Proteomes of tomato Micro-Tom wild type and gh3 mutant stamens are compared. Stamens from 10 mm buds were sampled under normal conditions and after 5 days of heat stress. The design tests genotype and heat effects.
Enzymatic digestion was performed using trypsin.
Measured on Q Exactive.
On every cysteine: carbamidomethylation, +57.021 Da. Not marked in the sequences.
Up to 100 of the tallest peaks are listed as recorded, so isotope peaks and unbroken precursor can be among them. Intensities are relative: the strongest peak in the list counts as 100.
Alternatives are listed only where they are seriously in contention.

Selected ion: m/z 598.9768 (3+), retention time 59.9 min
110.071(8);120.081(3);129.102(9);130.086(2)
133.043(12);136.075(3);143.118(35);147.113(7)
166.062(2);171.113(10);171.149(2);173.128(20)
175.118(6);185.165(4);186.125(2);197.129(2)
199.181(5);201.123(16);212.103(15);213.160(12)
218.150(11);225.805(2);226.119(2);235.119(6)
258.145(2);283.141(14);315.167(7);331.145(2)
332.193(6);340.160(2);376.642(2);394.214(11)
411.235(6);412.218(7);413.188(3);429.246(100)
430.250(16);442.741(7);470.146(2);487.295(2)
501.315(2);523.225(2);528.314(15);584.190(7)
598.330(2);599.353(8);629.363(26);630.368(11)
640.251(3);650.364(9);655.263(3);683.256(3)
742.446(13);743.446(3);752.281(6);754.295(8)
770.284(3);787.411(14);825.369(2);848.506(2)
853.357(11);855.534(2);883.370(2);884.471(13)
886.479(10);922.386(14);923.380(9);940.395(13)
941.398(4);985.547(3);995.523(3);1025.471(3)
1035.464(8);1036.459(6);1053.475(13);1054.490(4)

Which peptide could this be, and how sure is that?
{"GLCGDHNVSLITVPNAK": 0.99}

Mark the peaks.
y4 429.246 | a2 143.118 | y6 629.363 | y2-NH3 201.123 | y4 M+1 430.250 | internal PN 212.103 | y5 528.314 | b9-H2O 922.386 | internal PNA 283.141 | b9 940.395 | b10 1053.475 | y7 742.446 | imm(C(cam)) 133.043 | b8 853.357 | y2 218.150 | y6 M+1 630.368 | b2 171.113 | y1-H2O 129.102 | imm(H) 110.071 | b10-H2O 1035.464 | b7 754.295 | y4-NH3 412.218 | y1 147.113 | y3-NH3 315.167 | y4-H2O 411.235 | b10-H2O M+1 1036.459 | y3 332.193 | b9 M+1 941.398 | y7 M+1 743.446 | b6 640.251 | a8 825.369 | b3 331.145 | internal VP 197.129 | y8 855.534 | internal CGDH 470.146 | y1-NH3 130.086
Another precursor seems to contribute: VLVVGGGDGGVLR, 2+, precursor 599.35. Ions: y1 175.118 | b2 213.160 | y5 501.315 | y9 787.411 | y10 886.479 | y11 985.547